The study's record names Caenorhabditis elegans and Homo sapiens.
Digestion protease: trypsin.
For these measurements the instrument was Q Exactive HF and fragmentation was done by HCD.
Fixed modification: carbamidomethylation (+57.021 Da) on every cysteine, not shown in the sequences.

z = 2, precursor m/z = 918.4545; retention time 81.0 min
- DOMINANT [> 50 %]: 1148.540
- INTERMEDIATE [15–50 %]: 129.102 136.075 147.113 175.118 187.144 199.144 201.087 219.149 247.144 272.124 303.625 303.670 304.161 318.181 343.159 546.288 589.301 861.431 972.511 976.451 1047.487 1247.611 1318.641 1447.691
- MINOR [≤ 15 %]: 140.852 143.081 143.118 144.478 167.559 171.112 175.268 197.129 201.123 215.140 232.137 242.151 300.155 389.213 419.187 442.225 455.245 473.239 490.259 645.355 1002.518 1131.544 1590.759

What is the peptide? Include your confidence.
VFAAEAVTADSEVLEER, 99%

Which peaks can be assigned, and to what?
int AA	143.081
int AV-28	143.118
int AV	171.112
y1	175.118
int AE	201.087
int VT	201.123
a2	219.149
b2	247.144
int AAE	272.124
int EAV	300.155
y2	304.161
b3	318.181
int AAEA	343.159
b4	389.213
y4	546.288
b6	589.301
y5	645.355
y7	861.431
y8	976.451
y9	1047.487
y10	1148.540
y11	1247.611
y12	1318.641
y13	1447.691

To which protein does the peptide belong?
Complex I assembly factor TIMMDC1, mitochondrial (TIMMDC1, Q9NPL8, Homo sapiens), residues 22 to 38.

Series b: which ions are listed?
b2, b3, b4 and b6.

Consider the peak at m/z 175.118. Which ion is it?
The peak at m/z 175.118 comes from y1, that is, the last residue (R), charge 1+.